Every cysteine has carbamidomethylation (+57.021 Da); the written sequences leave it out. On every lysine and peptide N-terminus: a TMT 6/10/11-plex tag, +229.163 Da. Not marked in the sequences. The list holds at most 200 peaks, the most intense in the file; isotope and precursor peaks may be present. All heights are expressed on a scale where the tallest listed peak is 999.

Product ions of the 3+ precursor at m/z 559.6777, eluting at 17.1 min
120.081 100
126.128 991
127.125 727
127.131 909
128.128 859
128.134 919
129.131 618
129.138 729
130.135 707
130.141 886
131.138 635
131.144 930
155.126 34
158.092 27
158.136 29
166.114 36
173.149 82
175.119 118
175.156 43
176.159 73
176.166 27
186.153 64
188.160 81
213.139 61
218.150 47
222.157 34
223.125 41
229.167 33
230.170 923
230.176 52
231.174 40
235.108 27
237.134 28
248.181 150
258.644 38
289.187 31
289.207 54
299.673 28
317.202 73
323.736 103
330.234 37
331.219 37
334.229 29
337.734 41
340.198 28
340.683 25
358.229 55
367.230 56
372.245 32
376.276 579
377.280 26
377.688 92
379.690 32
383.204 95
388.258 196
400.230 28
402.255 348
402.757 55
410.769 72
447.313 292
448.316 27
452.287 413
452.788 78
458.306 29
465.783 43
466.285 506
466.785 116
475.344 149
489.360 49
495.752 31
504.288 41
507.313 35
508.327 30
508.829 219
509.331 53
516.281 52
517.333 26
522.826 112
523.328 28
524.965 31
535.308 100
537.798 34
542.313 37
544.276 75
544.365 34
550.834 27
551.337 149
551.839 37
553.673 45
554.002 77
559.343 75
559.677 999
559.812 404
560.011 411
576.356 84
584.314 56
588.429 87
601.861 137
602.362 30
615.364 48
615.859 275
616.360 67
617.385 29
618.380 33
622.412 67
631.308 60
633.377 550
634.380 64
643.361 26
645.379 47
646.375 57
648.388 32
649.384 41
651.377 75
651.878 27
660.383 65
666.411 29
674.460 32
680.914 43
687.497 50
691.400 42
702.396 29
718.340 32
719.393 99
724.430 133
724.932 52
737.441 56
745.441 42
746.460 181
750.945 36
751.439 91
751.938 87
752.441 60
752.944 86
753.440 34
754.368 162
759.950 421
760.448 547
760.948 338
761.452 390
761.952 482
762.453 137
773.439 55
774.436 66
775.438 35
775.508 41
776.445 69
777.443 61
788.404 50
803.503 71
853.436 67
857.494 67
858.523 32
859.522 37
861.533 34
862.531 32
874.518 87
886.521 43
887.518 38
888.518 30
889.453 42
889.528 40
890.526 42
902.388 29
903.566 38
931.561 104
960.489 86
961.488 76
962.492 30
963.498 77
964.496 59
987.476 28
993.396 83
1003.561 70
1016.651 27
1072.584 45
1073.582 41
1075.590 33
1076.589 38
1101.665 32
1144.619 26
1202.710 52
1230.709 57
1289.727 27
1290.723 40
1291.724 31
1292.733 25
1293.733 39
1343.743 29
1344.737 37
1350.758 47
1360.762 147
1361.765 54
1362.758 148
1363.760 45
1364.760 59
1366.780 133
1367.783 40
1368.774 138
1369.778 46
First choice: SKEQIGEAK (confidence 99%)
Calculated monoisotopic mass: 1676.0077 Da
Mass error: +2.1 ppm
Share of listed intensity explained: 59%
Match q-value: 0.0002
Order not fixed by the main ion series: none
Ion assignments:
126.128  reporter
127.125  reporter
127.131  reporter
128.128  reporter
128.134  reporter
129.131  reporter
129.138  reporter
130.135  reporter
130.141  reporter
131.138  reporter
131.144  reporter
230.170  whole tag
231.174  whole tag iso1
289.207  a1
317.202  b1
337.734  b2(2+)
376.276  y1
377.280  y1 iso1
402.255  b3(2+)
402.757  b3(2+) iso1
447.313  y2
448.316  y2 iso1
466.285  b4(2+)
466.785  b4(2+) iso1
522.826  b5(2+)
523.328  b5(2+) iso1
551.337  b6(2+)
551.839  b6(2+) iso1
553.673  parent-18(3+)
554.002  parent-17(3+)
559.677  parent(3+)
560.011  parent(3+) iso1
576.356  y3
615.364  y4-18
615.859  b7(2+)
616.360  b7(2+) iso1
633.377  y4
634.380  y4 iso1
651.377  b8(2+)
651.878  b8(2+) iso1
674.460  b2
680.914  y8(2+)
746.460  y5
775.508  a3
803.503  b3
857.494  y6-17
874.518  y6
903.566  a4
931.561  b4
1003.561  y7
1101.665  b6
1202.710  a7
1230.709  b7

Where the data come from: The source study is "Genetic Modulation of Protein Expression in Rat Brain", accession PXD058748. The sample comes from Rattus norvegicus. Sample conditions: material: whole brain. The protease used was trypsin. How were the spectra acquired? On Orbitrap Fusion, using HCD.